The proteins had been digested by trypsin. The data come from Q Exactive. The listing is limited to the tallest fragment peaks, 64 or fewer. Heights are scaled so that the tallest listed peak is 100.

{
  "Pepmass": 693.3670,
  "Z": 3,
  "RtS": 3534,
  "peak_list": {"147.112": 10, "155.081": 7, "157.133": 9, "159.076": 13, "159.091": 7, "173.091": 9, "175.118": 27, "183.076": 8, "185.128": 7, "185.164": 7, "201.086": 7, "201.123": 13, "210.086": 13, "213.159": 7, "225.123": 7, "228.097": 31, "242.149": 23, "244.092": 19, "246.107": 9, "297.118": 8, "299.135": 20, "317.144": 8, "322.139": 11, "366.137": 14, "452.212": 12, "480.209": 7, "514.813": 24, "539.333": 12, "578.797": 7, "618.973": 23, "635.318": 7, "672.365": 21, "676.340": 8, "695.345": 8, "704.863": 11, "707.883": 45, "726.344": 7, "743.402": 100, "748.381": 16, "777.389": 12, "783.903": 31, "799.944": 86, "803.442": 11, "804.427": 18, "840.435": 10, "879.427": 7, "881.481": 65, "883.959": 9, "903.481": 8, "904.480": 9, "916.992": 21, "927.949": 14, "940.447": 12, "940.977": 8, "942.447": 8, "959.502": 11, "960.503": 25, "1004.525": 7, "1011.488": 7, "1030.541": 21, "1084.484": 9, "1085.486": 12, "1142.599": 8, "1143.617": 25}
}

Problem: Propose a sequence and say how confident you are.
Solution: ASSAYLAAAEDKDRLELVR
Probability correct: 99%

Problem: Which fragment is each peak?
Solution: {"175.12": "y1", "514.81": "y8^2", "672.37": "y11^2", "707.88": "y12^2", "743.40": "y13^2", "799.94": "y14^2", "881.48": "y15^2", "916.99": "y16^2", "960.50": "y17^2", "159.08": "b2", "246.11": "b3", "317.14": "b4", "480.21": "b5", "228.10": "b3-H2O", "299.14": "b4-H2O", "452.21": "a5", "157.13": "internal-LA-CO", "173.09": "internal-AE-CO", "183.08": "internal-AE-H2O", "185.13": "internal-LA", "185.16": "internal-LV-CO", "201.09": "internal-AE", "213.16": "internal-LV", "322.14": "internal-SAY"}

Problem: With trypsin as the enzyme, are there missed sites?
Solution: 2, namely after K12 and R14.